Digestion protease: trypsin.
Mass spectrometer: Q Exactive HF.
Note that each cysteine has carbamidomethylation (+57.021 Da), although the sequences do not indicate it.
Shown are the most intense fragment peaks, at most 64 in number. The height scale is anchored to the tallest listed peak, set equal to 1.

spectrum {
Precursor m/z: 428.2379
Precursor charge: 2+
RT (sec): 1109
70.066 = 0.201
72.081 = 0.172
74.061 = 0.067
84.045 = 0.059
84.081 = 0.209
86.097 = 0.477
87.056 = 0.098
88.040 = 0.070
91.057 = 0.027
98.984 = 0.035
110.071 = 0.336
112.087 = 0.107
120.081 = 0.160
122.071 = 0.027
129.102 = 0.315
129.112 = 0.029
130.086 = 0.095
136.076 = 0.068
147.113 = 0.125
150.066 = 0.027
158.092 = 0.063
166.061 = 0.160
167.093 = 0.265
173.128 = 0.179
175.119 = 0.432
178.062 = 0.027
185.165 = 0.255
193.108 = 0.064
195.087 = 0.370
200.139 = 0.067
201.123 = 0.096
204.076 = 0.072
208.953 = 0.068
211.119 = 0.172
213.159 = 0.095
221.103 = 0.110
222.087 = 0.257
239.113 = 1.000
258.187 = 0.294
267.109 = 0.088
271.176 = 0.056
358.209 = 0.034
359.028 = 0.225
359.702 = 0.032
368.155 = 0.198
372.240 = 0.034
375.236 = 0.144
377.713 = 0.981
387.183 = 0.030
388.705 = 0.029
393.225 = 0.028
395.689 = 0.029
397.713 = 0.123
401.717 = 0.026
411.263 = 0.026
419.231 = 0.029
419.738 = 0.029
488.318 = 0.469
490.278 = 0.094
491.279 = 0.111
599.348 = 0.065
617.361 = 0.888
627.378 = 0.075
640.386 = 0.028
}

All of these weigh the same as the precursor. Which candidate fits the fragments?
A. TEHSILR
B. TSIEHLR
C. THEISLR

Final answer: C, THEISLR. The counts of b and y ions that match are 4 for A, 2 for B and 7 for C.

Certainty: 0.99
Annotation: 175.119 y1 | 375.236 y3 | 488.318 y4 | 617.361 y5 | 377.713 y6²⁺ | 239.113 b2 | 368.155 b3 | 158.092 y1-NH3 | 271.176 y2-NH3 | 358.209 y3-NH3 | 599.348 y5-H2O | 221.103 b2-H2O | 74.061 a1 | 211.119 a2 | 419.231 precursor-H2O²⁺ | 173.128 int(IS-CO) | 201.123 int(IS) | 267.109 int(HE) | 84.045 imm E-H2O | 86.097 imm L/I | 110.071 imm H | 112.087 imm R-NH3 | 129.112 imm R